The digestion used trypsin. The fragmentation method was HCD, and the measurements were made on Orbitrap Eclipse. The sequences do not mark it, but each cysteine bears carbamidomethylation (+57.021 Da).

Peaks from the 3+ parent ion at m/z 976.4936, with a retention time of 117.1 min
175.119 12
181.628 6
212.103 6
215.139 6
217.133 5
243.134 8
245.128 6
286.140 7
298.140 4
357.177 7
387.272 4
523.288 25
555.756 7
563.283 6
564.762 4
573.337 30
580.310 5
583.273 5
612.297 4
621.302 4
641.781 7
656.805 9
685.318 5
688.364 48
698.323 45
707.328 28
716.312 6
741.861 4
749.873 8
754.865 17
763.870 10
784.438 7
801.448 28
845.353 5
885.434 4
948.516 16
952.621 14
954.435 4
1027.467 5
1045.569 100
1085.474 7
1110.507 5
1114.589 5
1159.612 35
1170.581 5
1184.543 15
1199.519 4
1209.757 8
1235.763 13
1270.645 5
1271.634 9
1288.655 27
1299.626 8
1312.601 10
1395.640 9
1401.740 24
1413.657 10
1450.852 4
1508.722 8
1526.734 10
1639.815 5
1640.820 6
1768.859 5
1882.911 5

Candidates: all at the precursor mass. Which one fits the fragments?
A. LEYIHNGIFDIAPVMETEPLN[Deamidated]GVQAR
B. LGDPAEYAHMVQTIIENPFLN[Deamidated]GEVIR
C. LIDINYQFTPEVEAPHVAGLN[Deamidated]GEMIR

B
Matched b and y ions per candidate: 2 for A, 26 for B and 1 for C.

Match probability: 99%
What each peak is:
175.12	y1
212.10	internal NP
215.14	internal TI
217.13	internal PF-CO
243.13	internal IE
245.13	internal PF
286.14	b3
298.14	internal PAE
357.18	internal IEN
387.27	y3
523.29	y9^2+
573.34	y5
580.31	y10^2+
583.27	b6
656.81	b12^2+
688.36	y6
698.32	b13-H2O^2+
707.33	b13^2+
754.87	b14-H2O^2+
763.87	b14^2+
801.45	y7
948.52	y8
954.44	b9
1045.57	y9
1085.47	b10
1159.61	y10
1184.54	b11
1270.65	y11-H2O
1271.63	y11-NH3
1288.66	y11
1312.60	b12
1395.64	b13-H2O
1401.74	y12
1413.66	b13
1508.72	b14-H2O
1526.73	b14
1639.82	b15
1640.82	b15 isotope
1768.86	b16
1882.91	b17